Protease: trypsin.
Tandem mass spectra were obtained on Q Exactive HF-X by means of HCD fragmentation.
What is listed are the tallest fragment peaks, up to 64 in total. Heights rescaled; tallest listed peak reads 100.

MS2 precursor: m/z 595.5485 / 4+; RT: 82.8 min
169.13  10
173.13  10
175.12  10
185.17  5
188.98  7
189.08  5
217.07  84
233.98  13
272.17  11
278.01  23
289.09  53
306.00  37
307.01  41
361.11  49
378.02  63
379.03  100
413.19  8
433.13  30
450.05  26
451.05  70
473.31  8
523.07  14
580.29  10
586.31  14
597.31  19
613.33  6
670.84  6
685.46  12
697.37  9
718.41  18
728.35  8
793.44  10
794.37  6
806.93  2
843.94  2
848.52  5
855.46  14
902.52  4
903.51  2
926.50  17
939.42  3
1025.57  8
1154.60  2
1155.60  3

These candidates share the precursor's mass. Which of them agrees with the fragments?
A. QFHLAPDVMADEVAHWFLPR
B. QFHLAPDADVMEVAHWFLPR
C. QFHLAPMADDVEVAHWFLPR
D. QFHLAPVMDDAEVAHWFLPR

The answer is D. Looking at matched b and y ions, we get 10 for A, 9 for B, 9 for C and 13 for D.

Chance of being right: 99%
Assignments:
- b5, 597.31
- y5, 718.41
- y7, 926.50
- y6, 855.46
- y2, 272.17
- y1, 175.12
- b7, 793.44
- b5-NH3, 580.29
- y12 2+, 728.35
- y8, 1025.57
- b3, 413.19
- y10 2+, 613.33
- y11 2+, 670.84
- y9 isotope, 1155.60
- y9, 1154.60